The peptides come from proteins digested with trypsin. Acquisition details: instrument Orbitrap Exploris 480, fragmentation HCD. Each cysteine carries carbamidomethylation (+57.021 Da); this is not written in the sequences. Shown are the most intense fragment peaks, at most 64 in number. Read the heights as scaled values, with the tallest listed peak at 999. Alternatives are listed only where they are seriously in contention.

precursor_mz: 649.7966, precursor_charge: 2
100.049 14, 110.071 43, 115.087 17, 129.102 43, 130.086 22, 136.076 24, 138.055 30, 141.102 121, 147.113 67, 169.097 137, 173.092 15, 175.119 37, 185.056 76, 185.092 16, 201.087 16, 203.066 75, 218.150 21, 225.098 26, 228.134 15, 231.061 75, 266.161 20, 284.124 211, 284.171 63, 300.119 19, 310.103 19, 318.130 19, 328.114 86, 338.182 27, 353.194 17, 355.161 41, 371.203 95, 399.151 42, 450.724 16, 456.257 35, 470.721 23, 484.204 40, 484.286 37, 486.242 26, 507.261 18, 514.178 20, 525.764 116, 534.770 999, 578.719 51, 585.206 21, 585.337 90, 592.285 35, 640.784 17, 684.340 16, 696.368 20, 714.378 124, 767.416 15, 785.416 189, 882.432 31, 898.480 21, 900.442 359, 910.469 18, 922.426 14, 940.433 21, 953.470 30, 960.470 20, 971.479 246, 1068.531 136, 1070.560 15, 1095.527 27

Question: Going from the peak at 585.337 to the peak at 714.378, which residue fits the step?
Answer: The difference is 129.041, which corresponds to glutamate (E), residue mass 129.043.

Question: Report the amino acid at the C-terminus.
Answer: The residue is lysine (K).

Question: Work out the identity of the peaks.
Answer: y1 = 147.113, y2 = 284.171, y3 = 371.203, y4 = 484.286, y5 = 585.337, y6 = 714.378, y7 = 785.416, y8 = 900.442, y8++ = 450.724, y9 = 971.479, y9++ = 486.242, y10 = 1068.531, y10++ = 534.770, y11++ = 592.285, b2 = 231.061, b3 = 328.114, b4 = 399.151, b5 = 514.178, y1-H2O = 129.102, y1-NH3 = 130.086, y2-H2O = 266.161, y3-H2O = 353.194, y6-H2O = 696.368, y8-H2O = 882.432, y9-H2O = 953.470, y10-H2O++ = 525.764, b3-H2O = 310.103, a2 = 203.066, a3 = 300.119, internal PA-CO = 141.102, internal PA = 169.097, internal AE-CO = 173.092, internal AE = 201.087, internal SH = 225.098, internal DPA = 284.124, internal ISH = 338.182, internal PADA = 355.161, internal PADAE = 484.204, H immonium = 110.071

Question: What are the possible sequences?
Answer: DDPADAETISHK
Confidence: 0.99

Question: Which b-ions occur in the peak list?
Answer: b2, b3, b4 and b5.